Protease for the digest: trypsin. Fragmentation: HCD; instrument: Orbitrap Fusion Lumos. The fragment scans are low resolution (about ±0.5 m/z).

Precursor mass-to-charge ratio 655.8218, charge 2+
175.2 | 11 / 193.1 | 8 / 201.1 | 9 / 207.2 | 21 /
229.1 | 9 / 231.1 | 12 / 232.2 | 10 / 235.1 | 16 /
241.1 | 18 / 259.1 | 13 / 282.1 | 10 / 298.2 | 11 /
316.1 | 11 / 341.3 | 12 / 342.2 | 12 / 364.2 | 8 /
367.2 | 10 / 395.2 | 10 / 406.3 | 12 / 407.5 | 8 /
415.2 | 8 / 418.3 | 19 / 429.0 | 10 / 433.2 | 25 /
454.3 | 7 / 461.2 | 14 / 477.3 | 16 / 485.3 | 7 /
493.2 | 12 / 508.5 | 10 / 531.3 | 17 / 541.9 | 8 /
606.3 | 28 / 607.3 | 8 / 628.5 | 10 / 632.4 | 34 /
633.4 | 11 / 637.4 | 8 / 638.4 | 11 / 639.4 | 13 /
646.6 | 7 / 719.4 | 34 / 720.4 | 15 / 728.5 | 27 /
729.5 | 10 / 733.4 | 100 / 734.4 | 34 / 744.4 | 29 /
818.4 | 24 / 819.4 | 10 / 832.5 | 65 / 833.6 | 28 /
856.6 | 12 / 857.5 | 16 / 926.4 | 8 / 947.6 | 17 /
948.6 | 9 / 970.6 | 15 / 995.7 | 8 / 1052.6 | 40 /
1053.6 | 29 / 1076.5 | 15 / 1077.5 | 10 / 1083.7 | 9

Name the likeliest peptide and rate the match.
EEGYVTTIWGR 99%

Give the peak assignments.
y1+ 175.2 | y2+ 232.2 | y3+ 418.3 | y4+ 531.3 | y5+ 632.4 | y6+ 733.4 | y6++ 367.2 | y7+ 832.5 | y8+ 995.7 | y9+ 1052.6 | b2+ 259.1 | b3+ 316.1 | b2-H2O+ 241.1 | b3-H2O+ 298.2 | b4-H2O+ 461.2 | a2+ 231.1 | y5+ M+1 633.4 | y6+ M+1 734.4 | y7+ M+1 833.6 | y9+ M+1 1053.6

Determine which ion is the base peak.
It is y6+ at m/z 733.4: the last 6 residues (TTIWGR), charge 1+.

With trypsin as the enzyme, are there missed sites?
The peptide contains none.

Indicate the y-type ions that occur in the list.
y1, y2, y3, y4, y5, y6, y7, y8 and y9.